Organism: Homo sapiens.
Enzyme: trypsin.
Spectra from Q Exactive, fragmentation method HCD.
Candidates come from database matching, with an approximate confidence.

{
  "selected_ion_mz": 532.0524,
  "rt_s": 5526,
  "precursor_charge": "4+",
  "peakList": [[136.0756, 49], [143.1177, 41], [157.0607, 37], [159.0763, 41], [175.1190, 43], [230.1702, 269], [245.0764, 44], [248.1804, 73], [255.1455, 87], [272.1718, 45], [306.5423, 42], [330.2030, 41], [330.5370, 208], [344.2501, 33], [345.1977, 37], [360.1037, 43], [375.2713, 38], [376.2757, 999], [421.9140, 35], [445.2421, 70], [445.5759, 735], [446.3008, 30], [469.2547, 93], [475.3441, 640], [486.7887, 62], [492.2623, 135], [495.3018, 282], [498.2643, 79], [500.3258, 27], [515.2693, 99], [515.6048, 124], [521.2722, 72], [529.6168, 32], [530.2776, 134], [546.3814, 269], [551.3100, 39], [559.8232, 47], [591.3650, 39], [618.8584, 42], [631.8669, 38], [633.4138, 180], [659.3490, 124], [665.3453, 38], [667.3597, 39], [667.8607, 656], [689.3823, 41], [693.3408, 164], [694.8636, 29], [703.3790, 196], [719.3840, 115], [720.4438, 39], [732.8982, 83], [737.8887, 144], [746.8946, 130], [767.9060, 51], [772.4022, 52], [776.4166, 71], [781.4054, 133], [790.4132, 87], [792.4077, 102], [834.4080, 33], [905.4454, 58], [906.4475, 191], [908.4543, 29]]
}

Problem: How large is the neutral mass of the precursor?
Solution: Subtract 1.00728 from the m/z and multiply the result by 4: 2124.180 Da.

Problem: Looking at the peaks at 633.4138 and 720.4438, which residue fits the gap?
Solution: With a residue mass of 87.0320, serine (S) matches the gap of 87.0300.

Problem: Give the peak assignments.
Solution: 376.2757 is y1+ +K(+229.16); 475.3441 is y2+ +V; 546.3814 is y3+ +A; 633.4138 is y4+ +S; 720.4438 is y5+ +S; 495.3018 is b4++; 330.5370 is b4+++; 559.8232 is b5++ +E; 667.8607 is b7++ +TD; 445.5759 is b7+++; 703.3790 is b8++ +A; 469.2547 is b8+++; 746.8946 is b9++ +S; 498.2643 is b9+++; 790.4132 is b10++ +S; 445.2421 is y7-NH3++; 486.7887 is b4-NH3++; 551.3100 is b5-NH3++; 659.3490 is b7-NH3++; 694.8636 is b8-NH3++; 737.8887 is b9-H2O++; 781.4054 is b10-H2O++; 159.0763 is internal AS; 245.0764 is internal DE; 230.1702 is tag ion

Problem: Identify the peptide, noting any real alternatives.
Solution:
#1 (+229.16)-RK(+229.16)MDETDASSAVK(+229.16) | 0.99

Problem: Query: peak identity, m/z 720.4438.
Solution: The peak at m/z 720.4438 comes from y5+, that is, the last 5 residues (SSAVK), charge 1+.

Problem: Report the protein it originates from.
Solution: TAR DNA-binding protein 43 (TARDBP, Q13148), residues 83 to 95.

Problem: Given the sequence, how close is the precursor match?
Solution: Calculation gives m/z 532.0527, hence an error of -0.6 ppm.